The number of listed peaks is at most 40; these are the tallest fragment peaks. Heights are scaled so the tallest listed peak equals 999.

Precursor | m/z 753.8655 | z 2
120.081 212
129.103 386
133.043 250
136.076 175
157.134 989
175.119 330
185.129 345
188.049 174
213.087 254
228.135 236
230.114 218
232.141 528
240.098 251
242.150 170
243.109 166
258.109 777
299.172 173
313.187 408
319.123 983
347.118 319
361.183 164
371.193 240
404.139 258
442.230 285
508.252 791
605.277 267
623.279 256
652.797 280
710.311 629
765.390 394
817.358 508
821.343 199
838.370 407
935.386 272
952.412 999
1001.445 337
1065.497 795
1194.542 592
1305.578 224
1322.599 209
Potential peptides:
1. AIQELNQSDFEGR | confident
Mods: none | Formula: C63H99N19O24 | Mass error: +3.6 ppm | Matched intensity: 71% | Neutral mass: 1505.716 Da | Residues whose order the peaks leave open: A1-I2
Matched peaks:
175.119	y1 +R
232.141	y2 +G
361.183	y3 +E
508.252	y4 +F
623.279	y5 +D
710.311	y6 +S
838.370	y7 +Q
952.412	y8 +N
1065.497	y9 +L
1194.542	y10 +E
1322.599	y11 +Q
185.129	b2 +AI
313.187	b3 +Q
442.230	b4 +E
821.343	y7-17
935.386	y8-17
1305.578	y11-17
652.797	y11-18^2+
157.134	a2
228.135	int LN
230.114	int QE-28
240.098	int QE-18
242.150	int IQ
243.109	int NQ
258.109	int QE
371.193	int IQE
120.081	immonium F

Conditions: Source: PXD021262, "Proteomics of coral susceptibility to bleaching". Sample conditions: organism: Montipora capitata; material: coral tissue and skeletal matrix. Proteins were digested with trypsin. MS/MS on Q Exactive, fragmentation by HCD.